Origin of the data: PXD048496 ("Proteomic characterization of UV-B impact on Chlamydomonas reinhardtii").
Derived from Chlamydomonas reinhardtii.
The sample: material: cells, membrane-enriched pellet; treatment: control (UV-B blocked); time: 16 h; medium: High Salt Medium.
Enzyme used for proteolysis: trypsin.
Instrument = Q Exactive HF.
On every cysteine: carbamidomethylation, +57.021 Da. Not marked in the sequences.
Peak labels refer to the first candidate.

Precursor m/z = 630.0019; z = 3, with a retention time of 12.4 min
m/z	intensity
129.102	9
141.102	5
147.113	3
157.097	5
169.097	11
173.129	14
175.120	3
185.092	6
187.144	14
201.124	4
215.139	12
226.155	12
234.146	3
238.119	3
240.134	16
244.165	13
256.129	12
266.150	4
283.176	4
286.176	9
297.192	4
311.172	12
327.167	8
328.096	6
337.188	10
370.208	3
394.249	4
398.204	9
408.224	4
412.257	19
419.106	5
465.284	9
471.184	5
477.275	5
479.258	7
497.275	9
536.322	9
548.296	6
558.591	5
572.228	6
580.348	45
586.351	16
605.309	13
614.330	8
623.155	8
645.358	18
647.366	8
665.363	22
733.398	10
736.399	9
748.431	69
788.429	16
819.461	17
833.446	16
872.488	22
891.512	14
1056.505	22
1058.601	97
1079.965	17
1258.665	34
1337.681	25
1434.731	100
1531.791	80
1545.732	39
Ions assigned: y_1 +K (147.113), y_2 +S (234.146), y_6 (548.296), y_7 +P (645.358), y_15 (1337.681), y_16 +P (1434.731), y_17 +P (1531.791), b_2 +TL (215.139), b_3 +A (286.176), y_1-H2O (129.102), b_9-H2O (788.429), a_2 (187.144), internal PAS-H2O (238.119), internal AAP (240.134), internal PAS (256.129), internal APP (266.150), internal AAAP (311.172), internal AAPP (337.188)
Peptide call: TLAAPPPASSHAAAPAATASK, 0.99
Modified residues: none
Calculated mass: 1886.9850 Da
Cleavages seen: 9 of 20
Source protein: Adenylosuccinate lyase (CHLRE_13g565450v5, A0A2K3CZ88)
Peptide ends: one end was not made by the enzyme
Order not shown by the fragments: T1-L2, P7-A14, A16-A19